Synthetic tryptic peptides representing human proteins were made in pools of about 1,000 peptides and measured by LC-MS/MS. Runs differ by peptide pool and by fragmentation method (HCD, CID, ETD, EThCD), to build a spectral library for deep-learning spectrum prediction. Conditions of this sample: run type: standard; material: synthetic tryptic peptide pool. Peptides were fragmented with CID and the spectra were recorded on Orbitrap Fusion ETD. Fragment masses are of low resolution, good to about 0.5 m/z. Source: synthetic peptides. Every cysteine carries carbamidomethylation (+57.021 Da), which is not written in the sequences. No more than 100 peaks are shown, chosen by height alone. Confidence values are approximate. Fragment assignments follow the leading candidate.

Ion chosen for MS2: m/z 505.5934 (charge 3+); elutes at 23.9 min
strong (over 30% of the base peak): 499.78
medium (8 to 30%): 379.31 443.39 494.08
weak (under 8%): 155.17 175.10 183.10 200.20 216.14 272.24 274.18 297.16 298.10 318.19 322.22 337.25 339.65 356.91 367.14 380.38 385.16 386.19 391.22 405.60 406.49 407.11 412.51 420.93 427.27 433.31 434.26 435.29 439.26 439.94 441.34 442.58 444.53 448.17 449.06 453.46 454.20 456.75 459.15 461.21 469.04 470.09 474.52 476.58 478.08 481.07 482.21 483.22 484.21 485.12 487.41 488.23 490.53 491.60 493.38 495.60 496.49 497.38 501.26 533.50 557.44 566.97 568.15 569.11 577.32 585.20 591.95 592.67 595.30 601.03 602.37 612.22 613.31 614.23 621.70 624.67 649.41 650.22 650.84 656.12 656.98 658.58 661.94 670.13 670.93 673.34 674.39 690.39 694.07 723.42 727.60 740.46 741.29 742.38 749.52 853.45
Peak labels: 379.31 = y6²⁺, 443.39 = y7²⁺, 557.44 = y9²⁺, 601.03 = y10²⁺, 658.58 = y11²⁺, 613.31 = b6-NH3, 614.23 = b6-NH3 13C
Match: QADSDLQPLRSER, 0.99
Elemental formula: C61H103N21O24
Calculated mass: 1513.7485 Da
Precursor error: +6.5 ppm
Matched intensity: 22%
Measured neutral mass: 1513.758 Da
Order not fixed by the main ion series: Q1-A2, D5-L6, P8-R13